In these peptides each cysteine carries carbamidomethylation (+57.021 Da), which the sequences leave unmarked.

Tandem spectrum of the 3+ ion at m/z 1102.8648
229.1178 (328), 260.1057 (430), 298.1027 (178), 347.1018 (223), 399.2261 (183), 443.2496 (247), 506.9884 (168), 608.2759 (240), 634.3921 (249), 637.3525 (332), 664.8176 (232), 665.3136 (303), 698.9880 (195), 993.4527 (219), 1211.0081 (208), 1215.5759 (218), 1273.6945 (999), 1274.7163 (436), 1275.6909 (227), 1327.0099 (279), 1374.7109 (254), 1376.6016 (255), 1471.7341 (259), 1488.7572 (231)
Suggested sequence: VCADPTETVNQIMMVENTPENWLNFLLK [possible]
Observed mass: 3305.573 Da
Ion assignments: 260.1057 b2, 347.1018 int CAD, 634.3921 y5, 637.3525 y10++, 1273.6945 y10

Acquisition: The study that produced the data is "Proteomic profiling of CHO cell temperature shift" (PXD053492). The biological material was derived from Cricetulus griseus. The sample: strain: CHO-K1 (monoclonal antibody producing); material: cells; medium: SFM-II; treatment: 37 °C (no shift). The proteins had been digested by trypsin. Spectra from Orbitrap Eclipse, fragmentation method HCD.